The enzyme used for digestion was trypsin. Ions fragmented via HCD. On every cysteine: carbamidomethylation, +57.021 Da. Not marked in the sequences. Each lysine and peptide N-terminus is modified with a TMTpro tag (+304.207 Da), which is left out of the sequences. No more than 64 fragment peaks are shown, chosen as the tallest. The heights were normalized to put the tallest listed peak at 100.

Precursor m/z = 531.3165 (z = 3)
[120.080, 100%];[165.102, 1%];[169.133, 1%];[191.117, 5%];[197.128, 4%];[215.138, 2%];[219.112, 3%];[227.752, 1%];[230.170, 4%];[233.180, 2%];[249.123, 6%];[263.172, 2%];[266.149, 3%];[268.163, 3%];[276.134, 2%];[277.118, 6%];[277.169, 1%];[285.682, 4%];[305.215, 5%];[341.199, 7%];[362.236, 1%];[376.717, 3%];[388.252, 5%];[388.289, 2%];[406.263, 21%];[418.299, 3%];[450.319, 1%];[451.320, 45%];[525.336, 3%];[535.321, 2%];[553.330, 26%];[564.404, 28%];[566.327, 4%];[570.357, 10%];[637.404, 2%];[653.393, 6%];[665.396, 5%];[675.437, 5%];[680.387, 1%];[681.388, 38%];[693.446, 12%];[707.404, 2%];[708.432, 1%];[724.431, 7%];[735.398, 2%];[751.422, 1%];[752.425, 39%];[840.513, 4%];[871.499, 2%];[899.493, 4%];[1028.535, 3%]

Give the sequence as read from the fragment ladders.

The precursor m/z of 531.3165 at charge 3+ translates to a neutral mass of 1590.928 Da.

From a start of water plus a proton (19.018), the y ions read from the C-terminal end:
y1 451.320: +432.302 = K(+304.21)
y2 564.404: +113.084 = L/I
y3 693.446: +129.042 = E
y4 840.513: +147.067 = F
How far from the last y ion to MH+? 751.42 = a stretch that the mass alone does not identify

b series (read from the N-terminus; start 1.007, a proton):
b1 406.263: +405.256 = T with the terminal +304.21
b2 553.330: +147.067 = F
b3 681.388: +128.058 = Q
b4 752.425: +71.037 = A
b5 899.493: +147.068 = F
b6 1028.535: +129.042 = E
Subtract the last b ion from the whole peptide (MH+, less water): 545.39 = a gap, perhaps K(+304.21) + L/I

The sequence assigned to this spectrum is TFQAFELK, and its computed mass is 1590.927 Da. Note that the steps do not separate L from I.

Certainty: confident
Assignments:
mz,ion
120.08,imm. F
451.32,y1
752.43,b4
681.39,b3
564.40,y2
553.33,b2
406.26,b1
693.45,y3
724.43,a4
277.12,internal FE
653.39,a3
249.12,internal FE-CO
675.44,y3-H2O
191.12,internal AF-CO
305.22,tag ion
899.49,b5
840.51,y4
219.11,internal AF
525.34,a2
1028.54,b6
735.40,b4-NH3
276.13,internal FQ
535.32,b2-H2O
871.50,a5